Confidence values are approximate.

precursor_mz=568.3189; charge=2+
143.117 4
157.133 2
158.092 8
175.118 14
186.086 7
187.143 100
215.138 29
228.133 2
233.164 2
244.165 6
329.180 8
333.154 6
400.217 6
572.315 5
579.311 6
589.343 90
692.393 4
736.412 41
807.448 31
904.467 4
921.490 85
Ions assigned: y1 at 175.12, y5 at 589.34, y6 at 736.41, y7 at 807.45, y8 at 921.49, b2 at 215.14, b3 at 329.18, b4 at 400.22, y1-NH3 at 158.09, y5-NH3 at 572.32, y8-NH3 at 904.47, a2 at 187.14, NA internal at 186.09, LN internal at 228.13, NAF internal at 333.15
Candidate: TLNAFPLGFR - very high, 99%
Error: +4.1 ppm
Matched intensity: 95%
Cleavages seen: 5 of 9
Measured neutral mass: 1134.623 Da
Residues the ladder does not order: T1-L2, P6-F9

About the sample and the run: Digested with trypsin. The experiment used Q Exactive as its mass spectrometer.